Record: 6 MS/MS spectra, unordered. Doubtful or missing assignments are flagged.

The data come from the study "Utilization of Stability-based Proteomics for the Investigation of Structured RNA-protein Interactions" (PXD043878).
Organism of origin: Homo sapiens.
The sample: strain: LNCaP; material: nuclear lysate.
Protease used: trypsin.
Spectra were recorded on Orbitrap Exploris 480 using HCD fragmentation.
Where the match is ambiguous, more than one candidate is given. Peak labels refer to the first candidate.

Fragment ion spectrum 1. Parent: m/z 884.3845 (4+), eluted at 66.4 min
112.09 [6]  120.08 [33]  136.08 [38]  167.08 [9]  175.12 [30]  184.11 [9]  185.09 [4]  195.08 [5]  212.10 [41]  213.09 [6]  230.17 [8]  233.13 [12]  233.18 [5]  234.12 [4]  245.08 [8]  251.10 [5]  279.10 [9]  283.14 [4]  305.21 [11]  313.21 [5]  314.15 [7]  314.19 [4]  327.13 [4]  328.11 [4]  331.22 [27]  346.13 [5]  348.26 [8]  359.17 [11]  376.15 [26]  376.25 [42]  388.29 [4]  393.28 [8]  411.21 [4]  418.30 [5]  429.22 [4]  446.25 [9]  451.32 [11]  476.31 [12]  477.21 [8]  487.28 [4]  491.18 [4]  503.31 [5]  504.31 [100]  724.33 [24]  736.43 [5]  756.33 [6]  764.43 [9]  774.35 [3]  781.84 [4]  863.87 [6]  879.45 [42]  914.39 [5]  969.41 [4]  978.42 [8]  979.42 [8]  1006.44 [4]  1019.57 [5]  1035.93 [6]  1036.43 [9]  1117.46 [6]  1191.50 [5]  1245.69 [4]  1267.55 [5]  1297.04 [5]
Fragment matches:
- y1, 175.12
- y2, 331.22
- y3, 446.25
- y12^2+, 756.33
- b1, 376.25
- b2, 504.31
- b4, 764.43
- b5, 879.45
- y2-H2O, 313.21
- y2-NH3, 314.19
- y3-NH3, 429.22
- y12-CH4SO^2+, 724.33
- b2-NH3, 487.28
- a1, 348.26
- a2, 476.31
- a4, 736.43
- PN-CO internal, 184.11
- DP-CO internal, 185.09
- PN internal, 212.10
- DP internal, 213.09
- DE internal, 245.08
- YD-CO internal, 251.10
- YD internal, 279.10
- DPN internal, 327.13
- DET-H2O internal, 328.11
- DET internal, 346.13
- PNF internal, 359.17
- PYD internal, 376.15
- imm R-NH3, 112.09
- imm F, 120.08
- imm Y, 136.08
- cleaved tag, 305.21
Top candidate: (+304.21)-AQPYDPNFYDETYDYGGFTMM(+15.99)FDDRR, probability 45% or (+304.21)-AQPYDPNFYDETYDYGGFTM(+15.99)MFDDRR, probability 45%
Localization is not certain.

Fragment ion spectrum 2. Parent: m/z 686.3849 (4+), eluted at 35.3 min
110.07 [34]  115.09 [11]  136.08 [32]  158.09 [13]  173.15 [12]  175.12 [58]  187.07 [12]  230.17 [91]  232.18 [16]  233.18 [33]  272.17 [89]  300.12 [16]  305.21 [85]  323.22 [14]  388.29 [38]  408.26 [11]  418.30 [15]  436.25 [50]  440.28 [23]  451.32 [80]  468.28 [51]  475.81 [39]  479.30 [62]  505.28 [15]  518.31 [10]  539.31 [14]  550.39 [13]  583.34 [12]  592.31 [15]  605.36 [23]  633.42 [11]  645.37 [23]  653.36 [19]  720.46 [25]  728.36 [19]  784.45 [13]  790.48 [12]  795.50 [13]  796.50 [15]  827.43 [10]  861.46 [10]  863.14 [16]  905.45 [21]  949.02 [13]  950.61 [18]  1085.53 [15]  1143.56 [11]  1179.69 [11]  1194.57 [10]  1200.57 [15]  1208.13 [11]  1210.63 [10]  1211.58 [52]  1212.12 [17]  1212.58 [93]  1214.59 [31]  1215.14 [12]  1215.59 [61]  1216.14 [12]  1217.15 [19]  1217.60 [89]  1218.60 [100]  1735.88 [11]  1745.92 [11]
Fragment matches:
- y1, 451.32
- y5, 950.61
- y5^2+, 475.81
- y7, 1179.69
- b1, 468.28
- b2, 539.31
- b3, 653.36
- a1, 440.28
- imm Y, 136.08
- cleaved tag, 305.21
Top candidate: (+304.21)-YANNSNYK(+304.21)NDVMIRK(+304.21), probability 90%

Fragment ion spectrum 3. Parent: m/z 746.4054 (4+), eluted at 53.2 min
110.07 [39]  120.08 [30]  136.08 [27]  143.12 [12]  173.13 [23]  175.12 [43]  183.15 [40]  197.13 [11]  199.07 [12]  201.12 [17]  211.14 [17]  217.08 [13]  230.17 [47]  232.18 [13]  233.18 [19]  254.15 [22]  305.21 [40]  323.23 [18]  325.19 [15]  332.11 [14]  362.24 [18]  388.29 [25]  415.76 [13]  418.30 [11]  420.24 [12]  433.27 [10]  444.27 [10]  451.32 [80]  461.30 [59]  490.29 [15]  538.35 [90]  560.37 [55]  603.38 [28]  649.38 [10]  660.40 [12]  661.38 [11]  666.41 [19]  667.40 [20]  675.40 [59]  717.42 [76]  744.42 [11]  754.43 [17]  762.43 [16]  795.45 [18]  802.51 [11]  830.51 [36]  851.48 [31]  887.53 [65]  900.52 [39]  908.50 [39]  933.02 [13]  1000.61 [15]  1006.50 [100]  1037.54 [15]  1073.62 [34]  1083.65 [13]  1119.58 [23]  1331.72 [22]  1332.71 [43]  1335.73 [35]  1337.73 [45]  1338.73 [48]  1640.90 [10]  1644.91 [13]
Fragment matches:
- y1, 451.32
- y2, 538.35
- y3, 666.41
- b1, 362.24
- b2, 461.30
- b3, 560.37
- b4, 675.40
- b5, 762.43
- b7, 1006.50
- b8, 1119.58
- y3-NH3, 649.38
- b5-H2O, 744.42
- PLN internal, 325.19
- DSE internal, 332.11
- cleaved tag, 305.21
Top candidate: (+304.21)-GVVDSEDLPLNISREM(+15.99)LQQSK(+304.21), probability 99%

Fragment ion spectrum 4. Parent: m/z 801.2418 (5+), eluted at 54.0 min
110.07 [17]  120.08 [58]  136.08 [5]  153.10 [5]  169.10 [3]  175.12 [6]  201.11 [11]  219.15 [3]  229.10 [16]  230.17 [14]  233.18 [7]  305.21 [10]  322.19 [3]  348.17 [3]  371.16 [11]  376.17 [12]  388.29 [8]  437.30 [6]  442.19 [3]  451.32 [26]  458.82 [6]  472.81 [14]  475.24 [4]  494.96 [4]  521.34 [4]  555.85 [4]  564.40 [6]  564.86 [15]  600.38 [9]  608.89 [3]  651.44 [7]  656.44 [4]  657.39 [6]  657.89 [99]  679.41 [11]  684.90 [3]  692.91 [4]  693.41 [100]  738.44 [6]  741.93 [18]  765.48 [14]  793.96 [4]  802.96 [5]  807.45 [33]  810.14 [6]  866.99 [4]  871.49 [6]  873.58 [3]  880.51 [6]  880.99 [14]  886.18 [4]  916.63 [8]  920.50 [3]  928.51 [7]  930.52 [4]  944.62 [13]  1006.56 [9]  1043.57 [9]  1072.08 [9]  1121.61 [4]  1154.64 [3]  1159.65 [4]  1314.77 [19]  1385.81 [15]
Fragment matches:
- y1, 451.32
- y2, 564.40
- y3, 651.44
- y4, 765.48
- y5, 880.51
- y6, 1043.57
- y7^2+, 738.44
- y8^2+, 802.96
- y9^2+, 871.49
- y10^2+, 928.51
- y12^2+, 1006.56
- y13^2+, 1072.08
- y14^2+, 1121.61
- b5, 873.58
- b5^2+, 437.30
- b6, 944.62
- b6^2+, 472.81
- b7^2+, 521.34
- b8^2+, 564.86
- b9^2+, 600.38
- b10, 1314.77
- b10^2+, 657.89
- b11, 1385.81
- b11^2+, 693.41
- b12^2+, 741.93
- b13^2+, 807.45
- b14^2+, 880.99
- b15^2+, 930.52
- y8-H2O^2+, 793.96
- b3-NH3, 656.44
- b8-H2O^2+, 555.85
- a6, 916.63
- AP internal, 169.10
- PM-CO internal, 201.11
- PM internal, 229.10
- PSAD internal, 371.16
- PMF internal, 376.17
- PSADA internal, 442.19
- PMFV internal, 475.24
- imm H, 110.07
- imm F, 120.08
- imm Y, 136.08
- cleaved tag, 305.21
Top candidate: (+304.21)-RVIISAPSADAPMFVMGVNHEK(+304.21)YDNSLK(+304.21), probability 99%

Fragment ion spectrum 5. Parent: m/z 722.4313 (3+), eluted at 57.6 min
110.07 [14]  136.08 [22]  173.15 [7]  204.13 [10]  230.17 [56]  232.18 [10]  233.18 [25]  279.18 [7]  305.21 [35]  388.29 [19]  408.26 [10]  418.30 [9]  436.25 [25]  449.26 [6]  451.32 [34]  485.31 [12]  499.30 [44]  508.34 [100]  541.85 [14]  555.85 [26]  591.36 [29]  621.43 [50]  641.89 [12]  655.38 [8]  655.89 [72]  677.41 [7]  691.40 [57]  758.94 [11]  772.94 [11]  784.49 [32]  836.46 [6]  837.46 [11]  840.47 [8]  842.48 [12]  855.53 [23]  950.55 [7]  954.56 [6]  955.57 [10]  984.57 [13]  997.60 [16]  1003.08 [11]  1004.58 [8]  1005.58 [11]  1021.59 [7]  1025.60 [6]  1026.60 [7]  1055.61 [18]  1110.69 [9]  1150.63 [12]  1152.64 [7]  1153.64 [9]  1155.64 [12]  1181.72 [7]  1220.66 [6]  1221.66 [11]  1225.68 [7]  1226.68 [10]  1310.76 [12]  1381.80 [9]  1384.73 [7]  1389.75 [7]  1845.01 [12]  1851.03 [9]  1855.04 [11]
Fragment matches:
- y1, 451.32
- y2, 508.34
- y3, 621.43
- y4, 784.49
- y5, 855.53
- y6, 984.57
- y7, 1055.61
- b1, 436.25
- b3, 997.60
- b3^2+, 499.30
- b4, 1110.69
- b4^2+, 555.85
- b5, 1181.72
- b5^2+, 591.36
- b6, 1310.76
- b6^2+, 655.89
- b7, 1381.80
- b7^2+, 691.40
- b8^2+, 772.94
- a1, 408.26
- imm Y, 136.08
- cleaved tag, 305.21
Top candidate: (+304.21)-MK(+304.21)EIAEAYLGK(+304.21), probability 99%

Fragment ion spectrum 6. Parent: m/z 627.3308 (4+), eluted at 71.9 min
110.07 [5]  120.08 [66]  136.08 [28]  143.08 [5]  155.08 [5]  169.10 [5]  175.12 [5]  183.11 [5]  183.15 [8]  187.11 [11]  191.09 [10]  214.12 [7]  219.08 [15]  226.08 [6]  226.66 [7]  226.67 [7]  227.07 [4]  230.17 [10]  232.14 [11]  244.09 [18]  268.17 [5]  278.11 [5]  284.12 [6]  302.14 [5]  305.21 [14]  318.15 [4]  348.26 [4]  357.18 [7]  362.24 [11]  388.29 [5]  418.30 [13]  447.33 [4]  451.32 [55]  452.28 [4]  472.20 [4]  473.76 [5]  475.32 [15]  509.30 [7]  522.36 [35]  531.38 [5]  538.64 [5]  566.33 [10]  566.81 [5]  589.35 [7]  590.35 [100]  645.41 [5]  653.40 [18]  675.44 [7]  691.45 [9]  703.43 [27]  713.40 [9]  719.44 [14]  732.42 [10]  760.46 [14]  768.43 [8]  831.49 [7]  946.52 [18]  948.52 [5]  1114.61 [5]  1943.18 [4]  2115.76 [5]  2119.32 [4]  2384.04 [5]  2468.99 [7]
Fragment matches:
- y1, 451.32
- y2, 522.36
- y3, 653.40
- y4, 768.43
- b1, 362.24
- b2, 475.32
- b3, 590.35
- b4, 703.43
- b5, 831.49
- b6, 946.52
- b8-H2O, 1114.61
- a2, 447.33
- a4, 675.44
- VS-H2O internal, 169.10
- VS internal, 187.11
- SM-CO internal, 191.09
- VN internal, 214.12
- SM internal, 219.08
- QD internal, 244.09
- NY internal, 278.11
- DVS-H2O internal, 284.12
- DVS internal, 302.14
- VSM internal, 318.15
- DIQ internal, 357.18
- DIQD internal, 472.20
- imm Y, 136.08
- cleaved tag, 305.21
Top candidate: (+304.21)-GIDIQDVSMVVNYDMAK(+304.21), probability 99%